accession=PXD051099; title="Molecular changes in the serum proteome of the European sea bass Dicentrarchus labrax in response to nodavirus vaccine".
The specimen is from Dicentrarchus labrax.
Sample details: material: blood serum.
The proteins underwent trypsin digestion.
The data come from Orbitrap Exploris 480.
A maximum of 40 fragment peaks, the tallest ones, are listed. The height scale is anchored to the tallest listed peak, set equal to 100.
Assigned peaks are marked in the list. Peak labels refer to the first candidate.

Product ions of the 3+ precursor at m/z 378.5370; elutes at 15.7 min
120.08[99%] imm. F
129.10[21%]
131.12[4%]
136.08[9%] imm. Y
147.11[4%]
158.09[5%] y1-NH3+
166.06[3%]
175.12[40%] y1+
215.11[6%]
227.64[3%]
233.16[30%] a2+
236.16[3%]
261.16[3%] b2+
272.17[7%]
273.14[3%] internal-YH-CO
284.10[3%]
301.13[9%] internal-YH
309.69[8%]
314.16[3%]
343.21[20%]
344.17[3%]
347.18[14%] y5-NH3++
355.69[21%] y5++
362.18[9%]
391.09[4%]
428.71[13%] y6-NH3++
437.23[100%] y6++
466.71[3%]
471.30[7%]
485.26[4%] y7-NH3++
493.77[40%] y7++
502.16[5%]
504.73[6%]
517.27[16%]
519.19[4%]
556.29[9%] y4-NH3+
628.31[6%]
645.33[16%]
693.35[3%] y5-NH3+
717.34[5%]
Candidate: FIYHQNRR
How sure: almost certain, 99%
Modified residues: none | Calculated mass: 1132.5890 Da | Mass error: +0.1 ppm | Explained intensity: 70% | Cleavages seen: 4 of 7 | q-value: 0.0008 | From protein: Hephaestin (cp, A0A8C4EIT7) | Protein's organism: Dicentrarchus labrax | Stretches of unproven order: H4-R7